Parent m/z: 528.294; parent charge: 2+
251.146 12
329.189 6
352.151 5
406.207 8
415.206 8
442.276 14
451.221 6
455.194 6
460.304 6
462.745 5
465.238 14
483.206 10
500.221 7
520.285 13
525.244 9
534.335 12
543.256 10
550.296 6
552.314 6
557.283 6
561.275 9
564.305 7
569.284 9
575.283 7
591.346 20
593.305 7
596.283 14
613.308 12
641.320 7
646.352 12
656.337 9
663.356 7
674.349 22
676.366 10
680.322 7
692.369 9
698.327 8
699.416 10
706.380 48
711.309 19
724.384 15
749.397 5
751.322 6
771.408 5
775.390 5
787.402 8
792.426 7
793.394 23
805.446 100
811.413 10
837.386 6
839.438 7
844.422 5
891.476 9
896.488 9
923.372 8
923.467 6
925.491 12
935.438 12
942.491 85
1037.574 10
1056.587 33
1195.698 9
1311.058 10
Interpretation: LHVDMKSLL (prob. 99%)
Mods: none | Formula: C47H82N12O13S | Calculated monoisotopic mass: 1054.5845 Da | Share of listed intensity explained: 46% | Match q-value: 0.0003 | From protein: Plectin (PLEC, Q15149) | Taxon: Homo sapiens | Order not fixed by the main ion series: none
Peak assignments: y4 = 460.304, y5 = 591.346, y6 = 706.380, y7 = 805.446, y8 = 942.491, b2 = 251.146, b4 = 465.238, b5 = 596.283, b6 = 724.384, b7 = 811.413, b7^2 = 406.207, b8^2 = 462.745, y7-18 = 787.402, y8-17 = 925.491, b7-18 = 793.394

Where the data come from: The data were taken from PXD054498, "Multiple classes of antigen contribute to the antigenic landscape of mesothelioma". organism=Homo sapiens. Recorded for this sample: material: pleural effusion cells; clinical group: epithelioid malignant pleural mesothelioma; extract: HLA class I peptides (W6/32 immunoprecipitation). No protease step here; the peptides were measured undigested. Measured on Bruker Daltonics timsTOF series.